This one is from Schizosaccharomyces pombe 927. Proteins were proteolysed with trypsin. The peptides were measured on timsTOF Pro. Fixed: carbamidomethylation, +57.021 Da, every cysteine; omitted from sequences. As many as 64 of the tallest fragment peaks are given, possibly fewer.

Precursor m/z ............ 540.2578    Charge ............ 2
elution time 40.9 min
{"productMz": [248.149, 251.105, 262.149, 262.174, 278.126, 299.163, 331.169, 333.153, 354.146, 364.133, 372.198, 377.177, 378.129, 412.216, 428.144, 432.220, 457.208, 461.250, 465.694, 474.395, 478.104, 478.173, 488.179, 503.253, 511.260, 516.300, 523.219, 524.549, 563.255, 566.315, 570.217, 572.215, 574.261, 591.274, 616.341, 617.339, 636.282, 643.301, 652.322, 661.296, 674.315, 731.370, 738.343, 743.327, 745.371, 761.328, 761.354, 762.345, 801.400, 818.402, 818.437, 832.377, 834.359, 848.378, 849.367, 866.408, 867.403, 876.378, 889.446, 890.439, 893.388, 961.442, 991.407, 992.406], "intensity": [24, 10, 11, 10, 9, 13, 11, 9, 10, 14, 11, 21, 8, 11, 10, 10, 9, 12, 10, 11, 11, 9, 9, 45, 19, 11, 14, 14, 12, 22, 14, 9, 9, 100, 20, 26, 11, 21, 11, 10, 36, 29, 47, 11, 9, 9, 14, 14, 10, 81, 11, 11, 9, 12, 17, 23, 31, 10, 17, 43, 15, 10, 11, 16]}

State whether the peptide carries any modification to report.
Nope.

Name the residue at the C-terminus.
Arginine, R.

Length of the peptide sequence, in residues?
Peptide length = 9 residues.

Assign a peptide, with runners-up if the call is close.
VNQFDVDSR
Confidence in the match: secure

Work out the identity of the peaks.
{"y5": 591.274, "y6": 738.343, "y7": 866.408, "y3": 377.177, "y7-NH3": 849.367, "y7-H2O": 848.378, "y2": 262.149}